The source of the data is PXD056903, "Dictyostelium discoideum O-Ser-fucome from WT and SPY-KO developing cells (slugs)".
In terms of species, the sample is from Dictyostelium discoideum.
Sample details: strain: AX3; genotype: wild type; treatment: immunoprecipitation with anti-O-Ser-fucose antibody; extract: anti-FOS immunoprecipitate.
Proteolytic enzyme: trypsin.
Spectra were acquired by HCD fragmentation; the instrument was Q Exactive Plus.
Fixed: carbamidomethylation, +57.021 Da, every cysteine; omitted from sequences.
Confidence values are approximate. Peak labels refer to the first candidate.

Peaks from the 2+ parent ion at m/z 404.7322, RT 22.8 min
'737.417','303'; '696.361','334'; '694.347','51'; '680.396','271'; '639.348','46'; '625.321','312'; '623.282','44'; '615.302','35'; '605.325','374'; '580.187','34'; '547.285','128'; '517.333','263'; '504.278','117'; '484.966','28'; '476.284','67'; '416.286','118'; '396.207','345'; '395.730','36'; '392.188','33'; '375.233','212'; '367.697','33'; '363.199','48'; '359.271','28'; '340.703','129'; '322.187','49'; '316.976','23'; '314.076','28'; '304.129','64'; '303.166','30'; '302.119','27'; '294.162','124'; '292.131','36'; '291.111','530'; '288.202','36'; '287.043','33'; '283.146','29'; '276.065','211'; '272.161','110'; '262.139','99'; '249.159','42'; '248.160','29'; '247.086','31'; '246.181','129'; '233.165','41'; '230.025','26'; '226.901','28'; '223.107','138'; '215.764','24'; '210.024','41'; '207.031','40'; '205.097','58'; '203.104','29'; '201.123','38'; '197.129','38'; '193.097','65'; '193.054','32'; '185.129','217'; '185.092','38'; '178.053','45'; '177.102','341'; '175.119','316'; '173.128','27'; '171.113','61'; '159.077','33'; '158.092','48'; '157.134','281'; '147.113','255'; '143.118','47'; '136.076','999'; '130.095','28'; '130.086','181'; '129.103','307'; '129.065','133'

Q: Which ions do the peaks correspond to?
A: y1 +K = 147.113 | y2 +V = 246.181 | y3 +L = 359.271 | y4 +G = 416.286 | y5 +T = 517.333 | y6 +Y = 680.396 | y6^2 = 340.703 | y7 +G = 737.417 | b2 +AG = 129.065 | b3 +Y = 292.131 | y1-H2O = 129.103 | y1-NH3 = 130.086 | p-H2O^2 = 395.730 | TGL internal = 272.161 | immonium Y = 136.076

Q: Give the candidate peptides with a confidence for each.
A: AGYTGLVK
ID confidence: confident

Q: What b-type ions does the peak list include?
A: b2 and b3.

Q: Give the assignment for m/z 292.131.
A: The peak at m/z 292.131 is the ion b3, which here means the first 3 residues (AGY), charge 1+.

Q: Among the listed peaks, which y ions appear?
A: y1, y2, y3, y4, y5, y6 and y7.